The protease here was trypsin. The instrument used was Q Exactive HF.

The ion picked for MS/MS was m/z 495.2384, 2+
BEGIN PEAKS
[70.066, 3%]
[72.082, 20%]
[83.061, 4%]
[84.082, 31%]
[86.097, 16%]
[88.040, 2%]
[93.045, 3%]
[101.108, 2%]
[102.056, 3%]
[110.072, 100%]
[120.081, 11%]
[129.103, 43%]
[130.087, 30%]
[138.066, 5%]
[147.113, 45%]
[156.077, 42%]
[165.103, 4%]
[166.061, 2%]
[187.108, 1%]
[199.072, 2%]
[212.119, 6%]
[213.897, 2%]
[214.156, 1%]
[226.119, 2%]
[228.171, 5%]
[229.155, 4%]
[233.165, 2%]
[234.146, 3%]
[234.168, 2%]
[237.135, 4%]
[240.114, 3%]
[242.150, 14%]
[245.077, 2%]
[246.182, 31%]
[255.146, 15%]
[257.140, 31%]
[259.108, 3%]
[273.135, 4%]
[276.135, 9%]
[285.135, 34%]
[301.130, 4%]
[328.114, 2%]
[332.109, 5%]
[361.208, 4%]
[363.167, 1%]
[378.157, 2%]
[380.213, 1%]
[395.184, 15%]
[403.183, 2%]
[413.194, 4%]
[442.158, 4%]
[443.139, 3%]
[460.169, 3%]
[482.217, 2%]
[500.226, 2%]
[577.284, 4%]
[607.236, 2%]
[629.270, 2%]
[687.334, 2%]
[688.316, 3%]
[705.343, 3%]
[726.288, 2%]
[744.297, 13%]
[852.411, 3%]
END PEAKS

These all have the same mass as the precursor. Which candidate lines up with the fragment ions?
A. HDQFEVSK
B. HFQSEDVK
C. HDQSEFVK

Best fit: B

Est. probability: 99%
Annotation: imm. V (72.082) | imm. K-NH3 (84.082) | imm. D (88.040) | imm. K (101.108) | imm. E (102.056) | imm. H (110.072) | imm. F (120.081) | y1-H2O (129.103) | y1-NH3 (130.087) | y1 (147.113) | y2-H2O (228.171) | y2-NH3 (229.155) | int(ED) (245.077) | y2 (246.182) | a2 (257.140) | int(FQ) (276.135) | b2 (285.135) | int(SED) (332.109) | y3 (361.208) | int(FQS) (363.167) | b3-H2O (395.184) | b3 (413.194) | int(QSED) (460.169) | b4-H2O (482.217) | b4 (500.226) | y5 (577.284) | b5 (629.270) | y6-H2O (687.334) | y6-NH3 (688.316) | y6 (705.343) | b6-H2O (726.288) | b6 (744.297) | y7 (852.411)